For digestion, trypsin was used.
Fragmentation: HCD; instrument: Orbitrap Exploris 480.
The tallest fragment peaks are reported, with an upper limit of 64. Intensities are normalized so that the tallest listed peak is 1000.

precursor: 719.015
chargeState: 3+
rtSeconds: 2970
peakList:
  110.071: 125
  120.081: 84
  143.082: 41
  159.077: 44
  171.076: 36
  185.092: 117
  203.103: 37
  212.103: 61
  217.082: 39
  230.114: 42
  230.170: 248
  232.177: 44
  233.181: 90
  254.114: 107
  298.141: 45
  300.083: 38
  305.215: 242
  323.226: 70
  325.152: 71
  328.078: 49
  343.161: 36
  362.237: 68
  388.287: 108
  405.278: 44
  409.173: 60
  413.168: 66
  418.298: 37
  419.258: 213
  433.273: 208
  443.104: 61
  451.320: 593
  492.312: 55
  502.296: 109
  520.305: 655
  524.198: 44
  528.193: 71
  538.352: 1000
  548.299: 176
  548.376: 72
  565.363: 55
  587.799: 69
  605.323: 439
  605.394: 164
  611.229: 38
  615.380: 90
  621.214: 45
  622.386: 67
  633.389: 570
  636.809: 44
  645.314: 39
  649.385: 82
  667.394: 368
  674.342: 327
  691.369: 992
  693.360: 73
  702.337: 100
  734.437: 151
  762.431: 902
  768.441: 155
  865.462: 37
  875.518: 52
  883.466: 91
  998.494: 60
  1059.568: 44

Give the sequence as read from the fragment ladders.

A precursor at m/z 719.015 with charge 3+ means a neutral mass of 2154.023 Da.

Reading from the C-terminal end, the y series starts at water plus a proton (19.018):
y1 451.320: +432.302 = K(+304.21)
y2 538.352: +87.032 = S
y3 667.394: +129.042 = E
y4 768.441: +101.047 = T
y5 883.466: +115.025 = D
y6 998.494: +115.028 = D
The whole peptide (MH+) lies 1156.54 above the last y ion, matching a gap of unknown composition

The b-ion series, read from the N-terminus, with a start of 1.007 (one proton):
b1 362.237: +361.230 = G with the terminal +304.21
b2 433.273: +71.036 = A
b3 520.305: +87.032 = S
b4 633.389: +113.084 = L/I
b5 762.431: +129.042 = E
b6 875.518: +113.087 = L/I

Given the precursor mass, the b ion at 875.518 and the y ion at 998.494 break bonds that are 282.03 apart: a gap of unknown composition

Putting the steps together: (+304.21)-GASLEL[282.03 Da]DDTESK(+304.21). This is not a full sequence. L is written for L/I.

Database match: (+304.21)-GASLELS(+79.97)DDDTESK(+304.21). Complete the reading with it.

S(+79.97)D weighs 282.025, for the gap of 282.03.
The peptide's calculated mass is 2154.023 Da.

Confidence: 99%
Fragment ions:
| m/z | ion |
|---|---|
| 159.077 | int(AS) |
| 217.082 | int(DT) |
| 305.215 | intact tag |
| 362.237 | b1 |
| 405.278 | a2 |
| 433.273 | b2 |
| 451.320 | y1 |
| 492.312 | a3 |
| 502.296 | b3-H2O |
| 520.305 | b3 |
| 538.352 | y2 |
| 605.394 | a4 |
| 615.380 | b4-H2O |
| 633.389 | b4 |
| 649.385 | y3-H2O |
| 667.394 | y3 |
| 734.437 | a5 |
| 762.431 | b5 |
| 768.441 | y4 |
| 865.462 | y5-H2O |
| 875.518 | b6 |
| 883.466 | y5 |
| 998.494 | y6 |
| 1059.568 | b8-H3PO4 |